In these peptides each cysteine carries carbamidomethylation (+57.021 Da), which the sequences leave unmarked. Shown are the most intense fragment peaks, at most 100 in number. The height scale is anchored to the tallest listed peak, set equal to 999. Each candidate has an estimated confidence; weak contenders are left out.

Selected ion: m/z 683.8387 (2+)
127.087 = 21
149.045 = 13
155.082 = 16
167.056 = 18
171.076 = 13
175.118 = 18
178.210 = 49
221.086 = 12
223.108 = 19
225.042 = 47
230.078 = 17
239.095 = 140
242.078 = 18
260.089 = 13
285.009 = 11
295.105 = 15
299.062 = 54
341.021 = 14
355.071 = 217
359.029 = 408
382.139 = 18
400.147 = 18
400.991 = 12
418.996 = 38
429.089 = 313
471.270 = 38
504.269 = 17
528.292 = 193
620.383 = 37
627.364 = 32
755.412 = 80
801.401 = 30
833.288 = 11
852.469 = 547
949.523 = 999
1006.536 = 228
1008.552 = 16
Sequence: GDSTGPPAGVGPGAAR (99%)
Modifications: none
Elemental formula: C56H91N19O21
Calculated mass: 1365.6637 Da
Precursor mass error: -0.6 ppm
Cleavages seen: 9 of 15
Measured neutral mass: 1365.663 Da
Peak labels: 127.087 (int(GP-CO)) | 155.082 (int(GP)) | 175.118 (y1) | 242.078 (b3-H2O) | 260.089 (b3) | 400.147 (b5-H2O) | 471.270 (y5) | 528.292 (y6) | 627.364 (y7) | 755.412 (y9) | 852.469 (y10) | 949.523 (y11) | 1006.536 (y12)

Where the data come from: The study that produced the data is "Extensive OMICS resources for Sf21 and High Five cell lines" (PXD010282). The study covers Spodoptera frugiperda and Trichoplusia ni. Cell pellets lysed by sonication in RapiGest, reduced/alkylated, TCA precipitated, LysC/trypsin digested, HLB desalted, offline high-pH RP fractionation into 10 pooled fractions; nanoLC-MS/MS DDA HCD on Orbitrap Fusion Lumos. Sample details: strain: High Five; material: cells; extract: tryptic peptides, high pH reversed-phase prefractionated; method: MaxQuant Andromeda peak list, HCD FTMS. Protease: trypsin. The peak lists were processed by MaxQuant, which moves fragments of known charge to their 1+ m/z.